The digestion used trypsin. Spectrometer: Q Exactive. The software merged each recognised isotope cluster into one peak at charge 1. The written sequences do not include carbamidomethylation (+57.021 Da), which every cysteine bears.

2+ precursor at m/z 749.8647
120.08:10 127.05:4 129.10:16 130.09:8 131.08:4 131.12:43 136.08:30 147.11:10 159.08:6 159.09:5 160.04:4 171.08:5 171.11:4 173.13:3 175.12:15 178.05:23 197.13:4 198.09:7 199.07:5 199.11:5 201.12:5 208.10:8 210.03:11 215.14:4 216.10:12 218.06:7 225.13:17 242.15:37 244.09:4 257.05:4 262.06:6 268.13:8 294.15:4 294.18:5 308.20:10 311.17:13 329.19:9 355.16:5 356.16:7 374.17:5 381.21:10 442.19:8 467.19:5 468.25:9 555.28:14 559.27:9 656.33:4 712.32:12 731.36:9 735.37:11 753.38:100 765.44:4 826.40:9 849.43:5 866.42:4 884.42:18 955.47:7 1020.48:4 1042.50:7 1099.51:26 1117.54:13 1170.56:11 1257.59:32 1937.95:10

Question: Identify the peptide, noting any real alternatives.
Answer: LQSAGSAMPTSSSFK
Probability correct: 99%

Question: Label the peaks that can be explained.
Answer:
| m/z | ion |
|---|---|
| 147.11 | y_1 |
| 294.18 | y_2 |
| 381.21 | y_3 |
| 468.25 | y_4 |
| 555.28 | y_5 |
| 656.33 | y_6 |
| 753.38 | y_7 |
| 884.42 | y_8 |
| 955.47 | y_9 |
| 1042.50 | y_10 |
| 1099.51 | y_11 |
| 1170.56 | y_12 |
| 1257.59 | y_13 |
| 242.15 | b_2 |
| 329.19 | b_3 |
| 129.10 | y_1-H2O |
| 130.09 | y_1-NH3 |
| 735.37 | y_7-H2O |
| 866.42 | y_8-H2O |
| 225.13 | b_2-NH3 |
| 311.17 | b_3-H2O |
| 131.08 | int(SA-CO) |
| 159.08 | int(SA) |
| 171.11 | int(PT-CO) |
| 198.09 | int(QS-H2O) |
| 199.11 | int(PT) |
| 216.10 | int(QS) |
| 120.08 | Imm-F |

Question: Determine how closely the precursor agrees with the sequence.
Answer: With a calculated m/z of 749.8639, the error comes to +1.0 ppm.